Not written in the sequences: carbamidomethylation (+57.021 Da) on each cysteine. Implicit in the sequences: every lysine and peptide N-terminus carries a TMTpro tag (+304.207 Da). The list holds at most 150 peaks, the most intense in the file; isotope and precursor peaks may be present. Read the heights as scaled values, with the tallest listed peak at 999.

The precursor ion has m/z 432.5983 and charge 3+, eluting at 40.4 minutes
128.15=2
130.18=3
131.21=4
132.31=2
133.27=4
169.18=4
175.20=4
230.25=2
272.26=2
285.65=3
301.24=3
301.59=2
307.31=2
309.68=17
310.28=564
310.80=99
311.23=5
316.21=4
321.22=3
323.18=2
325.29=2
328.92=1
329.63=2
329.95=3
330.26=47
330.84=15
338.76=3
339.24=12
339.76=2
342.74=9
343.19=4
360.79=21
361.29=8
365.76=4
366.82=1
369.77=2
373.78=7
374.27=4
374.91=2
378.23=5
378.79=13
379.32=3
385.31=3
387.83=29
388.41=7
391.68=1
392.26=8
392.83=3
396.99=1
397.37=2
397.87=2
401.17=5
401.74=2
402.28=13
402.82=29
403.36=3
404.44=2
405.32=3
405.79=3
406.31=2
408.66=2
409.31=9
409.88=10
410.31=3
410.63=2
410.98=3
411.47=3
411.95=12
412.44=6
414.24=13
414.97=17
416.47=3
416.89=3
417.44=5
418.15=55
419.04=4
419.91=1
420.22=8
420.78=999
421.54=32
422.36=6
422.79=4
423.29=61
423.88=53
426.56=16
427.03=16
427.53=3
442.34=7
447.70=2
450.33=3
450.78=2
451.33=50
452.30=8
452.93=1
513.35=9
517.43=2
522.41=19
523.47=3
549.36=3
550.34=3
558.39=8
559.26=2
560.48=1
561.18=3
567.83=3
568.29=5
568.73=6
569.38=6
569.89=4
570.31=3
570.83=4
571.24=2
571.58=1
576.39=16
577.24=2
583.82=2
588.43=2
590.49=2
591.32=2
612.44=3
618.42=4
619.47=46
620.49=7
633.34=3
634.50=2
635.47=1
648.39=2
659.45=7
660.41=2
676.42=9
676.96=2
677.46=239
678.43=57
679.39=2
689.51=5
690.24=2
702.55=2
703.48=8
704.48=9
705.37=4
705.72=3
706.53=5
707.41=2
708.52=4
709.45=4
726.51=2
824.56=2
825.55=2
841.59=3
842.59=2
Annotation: y1+ +K 451.33, y3+ +PA 619.47, y3++ 310.28, y4++ +T 360.79, b4+ 677.46, b5++ +P 387.83, b6++ +A 423.29, b4-H2O++ 330.26, y1+ isotope 452.30, y3+ isotope 620.49, b4+ isotope 678.43
Peptide matches:
1) SPSTPAK, 65%
2) PTSSPAK, 30%
The evidence is split between these peptides.
Precursor neutral mass: 1294.773 Da

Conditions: The sample originates from Homo sapiens. The study examines changes in RNA-binding proteins in malignant pleural mesothelioma using orthogonal organic phase separation (OOPS). Interfaces (RNA-bound proteins) and inputs (total proteome) of three patient-derived mesothelioma cell lines and healthy primary control cells grown under standard conditions were TMT-multiplexed and analysed, with each deposited result covering all cell lines. Conditions of this sample: material: cultured cells; extract: OOPS interface (RNA-bound proteins); mixed conditions: mesothelioma patient-derived cell lines 7T, 8T, 13T and healthy primary control cells. For digestion, trypsin was used. Instrument: Orbitrap Fusion Lumos; fragmentation: CID. Fragment m/z values are accurate only to about 0.5.